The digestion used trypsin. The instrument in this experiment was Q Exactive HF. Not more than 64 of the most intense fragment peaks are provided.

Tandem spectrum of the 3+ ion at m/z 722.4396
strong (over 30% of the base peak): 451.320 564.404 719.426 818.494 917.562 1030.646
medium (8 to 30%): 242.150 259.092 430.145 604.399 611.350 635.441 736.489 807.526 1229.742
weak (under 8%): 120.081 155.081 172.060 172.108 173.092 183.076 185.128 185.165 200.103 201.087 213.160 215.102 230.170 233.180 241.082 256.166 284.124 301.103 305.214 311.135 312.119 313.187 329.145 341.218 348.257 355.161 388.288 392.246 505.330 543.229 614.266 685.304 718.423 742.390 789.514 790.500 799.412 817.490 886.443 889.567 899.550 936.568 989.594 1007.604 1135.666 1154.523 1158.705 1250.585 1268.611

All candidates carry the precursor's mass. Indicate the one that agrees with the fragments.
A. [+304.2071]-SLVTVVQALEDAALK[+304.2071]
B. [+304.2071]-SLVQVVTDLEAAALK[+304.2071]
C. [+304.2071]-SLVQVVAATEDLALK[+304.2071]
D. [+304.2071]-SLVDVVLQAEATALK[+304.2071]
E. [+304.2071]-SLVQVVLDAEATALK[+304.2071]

Option D. Matched fragment ions of the b and y series: 6 for A, 6 for B, 6 for C, 17 for D and 12 for E.

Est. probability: 99%
Marked peaks: 155.081 is int. AT-H2O; 172.108 is int. QA-CO; 173.092 is int. AT; 183.076 is int. AE-H2O; 185.128 is int. AL; 185.165 is int. LV-CO; 200.103 is int. QA; 201.087 is int. AE; 213.160 is int. LV; 215.102 is int. VD; 242.150 is int. LQ; 305.214 is tag ion; 311.135 is int. QAE-H2O; 313.187 is int. LQA; 329.145 is int. QAE; 341.218 is int. VLQ; 392.246 is b(1); 451.320 is y(1); 505.330 is b(2); 564.404 is y(2); 604.399 is b(3); 635.441 is y(3); 719.426 is b(4); 736.489 is y(4); 789.514 is y(5)-H2O; 790.500 is y(5)-NH3; 807.526 is y(5); 818.494 is b(5); 889.567 is a(6); 899.550 is b(6)-H2O; 917.562 is b(6); 936.568 is y(6); 989.594 is y(7)-H2O; 1007.604 is y(7); 1030.646 is b(7); 1135.666 is y(8); 1158.705 is b(8); 1229.742 is b(9)